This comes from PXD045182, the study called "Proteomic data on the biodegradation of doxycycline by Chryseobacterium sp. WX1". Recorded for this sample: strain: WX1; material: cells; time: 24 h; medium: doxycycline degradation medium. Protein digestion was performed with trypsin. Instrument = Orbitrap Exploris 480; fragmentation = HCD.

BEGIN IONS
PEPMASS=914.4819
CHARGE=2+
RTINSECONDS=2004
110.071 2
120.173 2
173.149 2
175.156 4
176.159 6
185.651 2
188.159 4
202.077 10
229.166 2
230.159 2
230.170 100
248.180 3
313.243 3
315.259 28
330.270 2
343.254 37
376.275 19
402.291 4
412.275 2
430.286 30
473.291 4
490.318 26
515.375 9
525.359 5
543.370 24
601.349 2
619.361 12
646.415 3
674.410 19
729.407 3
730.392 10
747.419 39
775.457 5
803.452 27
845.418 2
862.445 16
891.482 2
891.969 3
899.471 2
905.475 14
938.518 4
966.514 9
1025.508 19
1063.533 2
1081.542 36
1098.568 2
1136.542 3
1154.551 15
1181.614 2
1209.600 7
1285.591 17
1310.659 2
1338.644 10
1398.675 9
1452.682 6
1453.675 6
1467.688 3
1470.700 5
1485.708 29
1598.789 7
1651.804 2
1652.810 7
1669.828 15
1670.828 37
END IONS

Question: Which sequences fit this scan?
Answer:
- [TMT6plex]-ISLMEYDQENK[TMT6plex] (prob. 0.99)

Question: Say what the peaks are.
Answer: {"cleaved tag": 230.170, "a(1)": 315.259, "b(1)": 343.254, "y(1)": 376.275, "a(2)": 402.291, "b(2)-H2O": 412.275, "b(2)": 430.286, "y(2)-NH3": 473.291, "y(2)": 490.318, "a(3)": 515.375, "b(3)-H2O": 525.359, "b(3)": 543.370, "y(3)-H2O": 601.349, "y(3)": 619.361, "a(4)": 646.415, "b(4)": 674.410, "y(4)-H2O": 729.407, "y(4)-NH3": 730.392, "y(4)": 747.419, "a(5)": 775.457, "b(5)": 803.452, "y(5)-NH3": 845.418, "y(5)": 862.445, "precursor-H2O^2+": 905.475, "a(6)": 938.518, "b(6)": 966.514, "y(6)": 1025.508, "b(7)-H2O": 1063.533, "b(7)": 1081.542, "y(7)-H2O": 1136.542, "y(7)": 1154.551, "b(8)": 1209.600, "y(8)": 1285.591, "b(9)": 1338.644, "y(9)": 1398.675, "b(10)": 1452.682, "b(10) iso1": 1453.675, "y(10)-H2O": 1467.688, "y(10)": 1485.708}